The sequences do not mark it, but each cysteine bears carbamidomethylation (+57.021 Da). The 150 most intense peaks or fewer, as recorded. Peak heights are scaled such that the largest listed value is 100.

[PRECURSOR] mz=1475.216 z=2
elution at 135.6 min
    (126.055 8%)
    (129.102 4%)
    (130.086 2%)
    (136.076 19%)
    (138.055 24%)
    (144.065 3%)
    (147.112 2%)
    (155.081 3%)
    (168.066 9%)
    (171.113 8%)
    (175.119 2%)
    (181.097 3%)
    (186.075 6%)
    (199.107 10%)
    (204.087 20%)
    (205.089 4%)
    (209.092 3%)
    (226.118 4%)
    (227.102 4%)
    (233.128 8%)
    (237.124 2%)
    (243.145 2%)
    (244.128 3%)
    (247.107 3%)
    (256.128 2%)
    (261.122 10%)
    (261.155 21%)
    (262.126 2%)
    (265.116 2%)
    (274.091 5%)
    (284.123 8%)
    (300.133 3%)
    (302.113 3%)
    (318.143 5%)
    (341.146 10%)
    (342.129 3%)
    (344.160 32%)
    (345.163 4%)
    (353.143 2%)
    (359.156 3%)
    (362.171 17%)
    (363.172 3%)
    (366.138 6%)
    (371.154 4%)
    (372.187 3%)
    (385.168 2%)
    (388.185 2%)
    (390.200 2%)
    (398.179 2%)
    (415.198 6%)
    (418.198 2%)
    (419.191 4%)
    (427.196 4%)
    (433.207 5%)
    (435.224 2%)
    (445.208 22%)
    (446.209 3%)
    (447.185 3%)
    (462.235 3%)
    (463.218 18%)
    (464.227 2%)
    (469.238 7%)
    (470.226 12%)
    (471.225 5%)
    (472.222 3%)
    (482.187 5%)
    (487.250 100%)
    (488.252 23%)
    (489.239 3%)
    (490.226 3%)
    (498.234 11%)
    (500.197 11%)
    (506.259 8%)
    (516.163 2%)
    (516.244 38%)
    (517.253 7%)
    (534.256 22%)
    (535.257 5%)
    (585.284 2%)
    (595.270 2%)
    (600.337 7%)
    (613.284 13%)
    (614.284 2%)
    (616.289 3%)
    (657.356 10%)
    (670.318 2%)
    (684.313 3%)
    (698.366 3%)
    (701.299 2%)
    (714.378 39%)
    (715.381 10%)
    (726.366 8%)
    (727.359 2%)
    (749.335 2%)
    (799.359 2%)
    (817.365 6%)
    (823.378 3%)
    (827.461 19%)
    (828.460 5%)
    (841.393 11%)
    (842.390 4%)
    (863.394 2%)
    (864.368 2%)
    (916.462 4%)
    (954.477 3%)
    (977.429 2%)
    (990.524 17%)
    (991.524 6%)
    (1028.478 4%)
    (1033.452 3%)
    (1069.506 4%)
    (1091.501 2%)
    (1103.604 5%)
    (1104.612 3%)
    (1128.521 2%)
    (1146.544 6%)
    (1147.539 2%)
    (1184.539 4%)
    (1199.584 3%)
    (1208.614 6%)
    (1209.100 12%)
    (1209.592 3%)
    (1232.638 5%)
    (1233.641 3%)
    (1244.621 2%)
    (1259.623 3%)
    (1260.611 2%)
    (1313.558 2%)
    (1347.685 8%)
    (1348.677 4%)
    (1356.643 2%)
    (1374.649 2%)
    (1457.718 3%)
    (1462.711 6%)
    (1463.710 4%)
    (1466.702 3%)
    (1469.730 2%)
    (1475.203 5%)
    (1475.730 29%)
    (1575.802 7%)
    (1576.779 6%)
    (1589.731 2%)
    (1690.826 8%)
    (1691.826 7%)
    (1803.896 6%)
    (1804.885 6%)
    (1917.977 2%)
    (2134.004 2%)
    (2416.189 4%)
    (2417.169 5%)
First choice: TPYTAPGESEILDLDDELYLGGLPENK (0.99)
PTMs: none; Chemical formula: C131H201N29O48; Theoretical neutral mass: 2948.4179 Da; Explained intensity: 71%; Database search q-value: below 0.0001; Protein: Neurexin-1 (Nrxn1, Q9CS84); Location: 603-629; Taxon: Mus musculus
Peaks accounted for: 147.112 (y1 +K) | 261.155 (y2 +N) | 390.200 (y3 +E) | 487.250 (y4 +P) | 600.337 (y5 +L) | 657.356 (y6 +G) | 714.378 (y7 +G) | 827.461 (y8 +L) | 990.524 (y9 +Y) | 1103.604 (y10 +L) | 1232.638 (y11 +E) | 1347.685 (y12 +D) | 1462.711 (y13 +D) | 1575.802 (y14 +L) | 1690.826 (y15 +D) | 1803.896 (y16 +L) | 2416.189 (y22) | 1208.614 (y22++) | 199.107 (b2 +TP) | 362.171 (b3 +Y) | 463.218 (b4 +T) | 534.256 (b5 +A) | 817.365 (b8 +PGE) | 1033.452 (b10 +SE) | 1146.544 (b11 +I) | 1259.623 (b12 +L) | 1374.649 (b13 +D) | 129.102 (y1-H2O) | 130.086 (y1-NH3) | 243.145 (y2-H2O) | 244.128 (y2-NH3) | 372.187 (y3-H2O) | 469.238 (y4-H2O) | 470.226 (y4-NH3) | 1199.584 (y22-H2O++) | 181.097 (b2-H2O) | 344.160 (b3-H2O) | 445.208 (b4-H2O) | 516.244 (b5-H2O) | 670.318 (b7-H2O) | 799.359 (b8-H2O) | 1128.521 (b11-H2O) | 1356.643 (b13-H2O) | 1469.730 (b14-H2O) | 171.113 (a2) | 435.224 (a4) | 506.259 (a5) | 1466.702 (prec-NH3++) | 155.081 (int PG) | 209.092 (int PE-H2O) | 226.118 (int APG) | 227.102 (int PE) | 233.128 (int PY-CO) | 237.124 (int YT-CO) | 247.107 (int YT-H2O) | 261.122 (int PY) | 265.116 (int YT) | 284.123 (int PGE) | 341.146 (int PEN) | 371.154 (int PGES) | 433.207 (int PYTA) | 500.197 (int PGESE) | 613.284 (int PGESEI) | 136.076 (imm Y) | 262.126 (int PY isotope) | 345.163 (b3-H2O isotope) | 363.172 (b3 isotope) | 446.209 (b4-H2O isotope) | 471.225 (y4-NH3 isotope) | 488.252 (y4 isotope) | 517.253 (b5-H2O isotope) | 535.257 (b5 isotope) | 614.284 (int PGESEI isotope) | 715.381 (y7 isotope) | 828.460 (y8 isotope) | 991.524 (y9 isotope) | 1104.612 (y10 isotope) | 1147.539 (b11 isotope) | 1233.641 (y11 isotope) | 1348.677 (y12 isotope) | 1463.710 (y13 isotope) | 1691.826 (y15 isotope) | 1804.885 (y16 isotope)

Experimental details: Organism of origin: Mus musculus. enzyme=trypsin.